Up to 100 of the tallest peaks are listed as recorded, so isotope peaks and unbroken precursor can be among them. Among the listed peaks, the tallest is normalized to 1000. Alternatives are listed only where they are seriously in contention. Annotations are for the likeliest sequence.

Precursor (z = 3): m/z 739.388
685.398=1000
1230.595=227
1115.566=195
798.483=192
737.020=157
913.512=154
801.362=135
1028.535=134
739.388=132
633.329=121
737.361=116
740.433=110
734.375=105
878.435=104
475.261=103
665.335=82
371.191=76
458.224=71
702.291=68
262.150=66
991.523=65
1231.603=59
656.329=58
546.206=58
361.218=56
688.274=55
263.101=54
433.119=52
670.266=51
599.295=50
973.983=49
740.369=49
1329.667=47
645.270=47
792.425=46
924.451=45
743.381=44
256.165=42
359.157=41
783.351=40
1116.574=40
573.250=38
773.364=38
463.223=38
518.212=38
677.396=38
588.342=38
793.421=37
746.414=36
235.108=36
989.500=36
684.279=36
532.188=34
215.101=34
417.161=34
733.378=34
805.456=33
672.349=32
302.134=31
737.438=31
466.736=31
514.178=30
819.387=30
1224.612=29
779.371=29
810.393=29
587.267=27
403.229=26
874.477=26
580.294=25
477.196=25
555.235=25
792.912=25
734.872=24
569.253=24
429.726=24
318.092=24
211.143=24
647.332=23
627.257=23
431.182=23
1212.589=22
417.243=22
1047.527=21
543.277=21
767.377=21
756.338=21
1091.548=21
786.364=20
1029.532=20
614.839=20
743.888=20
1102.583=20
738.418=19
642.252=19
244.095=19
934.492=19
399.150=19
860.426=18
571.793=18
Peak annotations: y(2) (262.150); y(5) (463.223); y(7) (633.329); y(8) (746.414); y(9) (874.477); y(10) (989.500); y(11) (1102.583); b(5) (543.277); b(14) 2+ (792.425); b(18) 2+ (934.492); b(7)-NH3 2+ (371.191); precursor-H2O 3+ (733.378); precursor 3+ (739.388)
Peptide call: GDKEISKDQILDQLGLGGSSR
Reliability: fairly high, 90%
Not ruled out: -
Molecular formula: C92H158N28O35 | Calculated monoisotopic mass: 2215.1444 Da | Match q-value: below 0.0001 | Measured neutral mass: 2215.142 Da | Order taken from the database: G1-I5, S6-I10, G15-L16, S20-R21

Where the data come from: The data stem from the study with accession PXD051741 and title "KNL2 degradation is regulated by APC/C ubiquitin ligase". The biological source of the sample is Arabidopsis thaliana. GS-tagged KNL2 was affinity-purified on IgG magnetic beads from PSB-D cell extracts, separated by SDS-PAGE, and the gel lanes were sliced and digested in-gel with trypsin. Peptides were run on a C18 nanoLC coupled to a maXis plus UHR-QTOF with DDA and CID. The sample: extract: IgG bead affinity purification, in-gel tryptic digest. The digesting enzyme was trypsin. Instrument for these spectra: maXis.